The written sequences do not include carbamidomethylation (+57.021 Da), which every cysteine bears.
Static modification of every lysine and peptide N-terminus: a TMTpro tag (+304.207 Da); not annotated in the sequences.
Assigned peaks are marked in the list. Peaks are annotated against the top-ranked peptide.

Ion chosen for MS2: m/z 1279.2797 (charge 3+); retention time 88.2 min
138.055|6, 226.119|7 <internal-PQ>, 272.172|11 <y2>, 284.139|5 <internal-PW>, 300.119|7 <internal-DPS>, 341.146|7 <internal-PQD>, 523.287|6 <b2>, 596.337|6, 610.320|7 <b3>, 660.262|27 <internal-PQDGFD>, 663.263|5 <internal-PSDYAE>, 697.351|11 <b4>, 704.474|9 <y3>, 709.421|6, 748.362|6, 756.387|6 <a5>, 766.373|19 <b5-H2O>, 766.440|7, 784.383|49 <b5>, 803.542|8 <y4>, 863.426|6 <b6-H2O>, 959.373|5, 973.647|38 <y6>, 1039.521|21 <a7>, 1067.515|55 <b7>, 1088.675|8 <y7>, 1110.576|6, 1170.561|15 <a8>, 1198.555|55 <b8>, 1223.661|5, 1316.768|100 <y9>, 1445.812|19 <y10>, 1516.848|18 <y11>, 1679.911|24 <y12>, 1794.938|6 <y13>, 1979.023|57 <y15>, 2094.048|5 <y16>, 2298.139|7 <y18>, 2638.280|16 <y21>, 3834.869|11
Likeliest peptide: SMSSSPWMPQDGFDPSDYAEPMDAVVKPR
Match confidence: 0.99
Not ruled out: none
Modifications: only the fixed ones
Formula: C156[13C]14H257N37[15N]4O53S3
Calculated mass: 3834.8189 Da
Bond coverage: 19 of 28
From protein: Rho GTPase-activating protein 35 (Arhgap35, P81128)
Location: 1070-1098
Species: Rattus norvegicus

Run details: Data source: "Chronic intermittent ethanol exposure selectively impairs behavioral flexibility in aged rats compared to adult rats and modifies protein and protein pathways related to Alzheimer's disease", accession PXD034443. In terms of species, the sample is from Rattus norvegicus. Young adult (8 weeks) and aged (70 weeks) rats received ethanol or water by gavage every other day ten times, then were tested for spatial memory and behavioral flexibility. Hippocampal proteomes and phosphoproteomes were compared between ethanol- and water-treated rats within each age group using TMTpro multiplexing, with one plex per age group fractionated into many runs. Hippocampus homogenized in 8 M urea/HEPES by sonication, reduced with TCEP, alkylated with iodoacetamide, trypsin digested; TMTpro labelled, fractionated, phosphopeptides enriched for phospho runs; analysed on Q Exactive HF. Conditions of this sample: material: hippocampus; time: young adult (8 weeks old at start); tmt mix: ethanol gavage and water gavage rats; fraction: 23. Peptides were produced with trypsin as the protease. Which instrument? Q Exactive HF.